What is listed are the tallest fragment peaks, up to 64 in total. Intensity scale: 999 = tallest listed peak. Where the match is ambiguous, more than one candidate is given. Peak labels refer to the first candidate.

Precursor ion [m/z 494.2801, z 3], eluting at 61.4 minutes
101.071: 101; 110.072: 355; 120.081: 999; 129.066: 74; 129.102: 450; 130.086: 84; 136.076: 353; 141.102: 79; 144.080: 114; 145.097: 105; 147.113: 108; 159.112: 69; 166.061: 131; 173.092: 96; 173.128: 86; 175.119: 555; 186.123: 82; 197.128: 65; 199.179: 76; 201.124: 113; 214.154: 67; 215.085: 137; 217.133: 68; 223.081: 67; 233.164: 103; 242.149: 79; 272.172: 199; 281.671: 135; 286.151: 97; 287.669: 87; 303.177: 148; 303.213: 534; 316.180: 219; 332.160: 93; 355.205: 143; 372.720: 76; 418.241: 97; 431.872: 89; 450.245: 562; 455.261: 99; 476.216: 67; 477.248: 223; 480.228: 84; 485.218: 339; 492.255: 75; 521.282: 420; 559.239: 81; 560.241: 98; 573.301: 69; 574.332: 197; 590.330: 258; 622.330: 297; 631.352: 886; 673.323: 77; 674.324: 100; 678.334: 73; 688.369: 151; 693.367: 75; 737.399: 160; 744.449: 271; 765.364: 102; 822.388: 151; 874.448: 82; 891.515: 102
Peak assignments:
120.081 → Imm-F
631.352 → y6
175.119 → y1
303.213 → y2
136.076 → Imm-Y
590.330 → b4
477.248 → b3
316.180 → y6^2+
574.332 → y5
737.399 → b5
101.071 → Imm-Q
418.241 → y3
332.160 → b2-NH3
287.669 → y5^2+
242.149 → internal QI
372.720 → y7^2+
573.301 → b4-NH3
214.154 → internal QI-CO
Call: YK[Carbamidomethyl]QIFLGGVDKR
Confidence: weak
Lower-ranked matches: [Carbamidomethyl]-YKQIFLGGVDKR (very weak)

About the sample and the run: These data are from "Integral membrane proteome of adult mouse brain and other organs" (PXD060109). organism=Mus musculus. Experimental condition: genotype: wild type; material: lung; extract: integral membrane fraction (carbonate-extracted); time: adult. The proteins had been digested by trypsin.